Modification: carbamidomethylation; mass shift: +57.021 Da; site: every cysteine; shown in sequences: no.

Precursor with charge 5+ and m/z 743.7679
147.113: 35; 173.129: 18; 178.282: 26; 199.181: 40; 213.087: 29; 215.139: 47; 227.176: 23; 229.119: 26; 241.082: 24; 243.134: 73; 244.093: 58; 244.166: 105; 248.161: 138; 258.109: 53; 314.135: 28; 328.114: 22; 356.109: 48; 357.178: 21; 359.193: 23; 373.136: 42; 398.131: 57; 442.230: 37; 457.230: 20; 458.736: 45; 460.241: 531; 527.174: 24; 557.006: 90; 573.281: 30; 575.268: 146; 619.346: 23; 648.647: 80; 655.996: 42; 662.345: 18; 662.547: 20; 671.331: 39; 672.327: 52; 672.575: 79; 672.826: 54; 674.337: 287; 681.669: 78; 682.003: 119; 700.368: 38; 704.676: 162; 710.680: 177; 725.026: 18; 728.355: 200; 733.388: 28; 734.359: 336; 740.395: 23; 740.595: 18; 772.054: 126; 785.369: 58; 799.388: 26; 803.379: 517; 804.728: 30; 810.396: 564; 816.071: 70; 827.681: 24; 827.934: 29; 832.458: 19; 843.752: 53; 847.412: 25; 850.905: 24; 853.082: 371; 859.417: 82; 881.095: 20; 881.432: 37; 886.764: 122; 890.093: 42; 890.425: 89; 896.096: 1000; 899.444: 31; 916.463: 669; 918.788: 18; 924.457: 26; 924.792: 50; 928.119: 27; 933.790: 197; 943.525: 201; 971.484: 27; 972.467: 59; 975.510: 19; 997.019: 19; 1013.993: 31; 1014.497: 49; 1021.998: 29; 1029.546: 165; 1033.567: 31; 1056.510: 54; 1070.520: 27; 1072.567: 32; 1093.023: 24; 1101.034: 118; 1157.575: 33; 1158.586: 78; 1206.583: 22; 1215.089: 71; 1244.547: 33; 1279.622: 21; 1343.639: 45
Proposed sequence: LQEEERERRDNYVPEVSALDQEIIEVDPDTK
Confidence: 0.95
Also possible: none found
Chemical formula: C157H252N44O60
Mass error: +0.3 ppm
Explained intensity: 76%
Cleavages seen: 19 of 30
Stretches of unproven order: L1-R8, R9-D10, Y12-V13, P14-E15, P28-D29
Peak identities: 147.11 (y1), 199.18 (int(II-CO)), 213.09 (int(DP)), 215.14 (int(EI-CO)), 227.18 (int(II)), 229.12 (int(EV)), 243.13 (int(EI)), 248.16 (y2), 258.11 (int(QE)), 314.14 (int(PDT)), 328.11 (int(DPD)), 357.18 (int(LDQ)), 373.14 (int(DQE)), 442.23 (y4-H2O), 457.23 (int(IEVD)), 458.74 (y8^2), 460.24 (y4), 573.28 (b13^3), 575.27 (y5), 648.65 (b15^3), 671.33 (b10^2), 674.34 (y6), 681.67 (b16^3), 682.00 (b16^3 iso1), 710.68 (b17^3), 728.36 (b11^2), 734.36 (b18^3), 772.05 (b19^3), 803.38 (y7), 810.40 (b20^3), 850.91 (b13-NH3^2), 853.08 (b21^3), 859.42 (b13^2), 896.10 (b22^3), 899.44 (y8-NH3), 916.46 (y8), 933.79 (b23^3), 971.48 (b24^3), 972.47 (b15^2), 1014.50 (b25^3), 1022.00 (b16^2), 1029.55 (y9), 1056.51 (b17-H2O^2), 1070.52 (b8), 1101.03 (b18^2), 1157.58 (b19^2), 1158.59 (y10), 1206.58 (b20-NH3^2), 1215.09 (b20^2), 1343.64 (b22^2)
Probably co-isolated: EGGGDEPLNFLDPK/2 at m/z 744.35, with 244.09 (b3), 244.17 (y2), 359.19 (y3), 619.35 (y5), 733.39 (y6), 943.53 (y8), 1072.57 (y9), 1244.55 (b12)

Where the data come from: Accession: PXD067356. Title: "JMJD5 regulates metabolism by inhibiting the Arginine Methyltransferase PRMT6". Species listed for the study: Homo sapiens and Mus musculus. Sample details: genotype: JMJD5 catalytically dead mutant. Digestion of the proteins employed trypsin. Instrument: Orbitrap Fusion Lumos, HCD.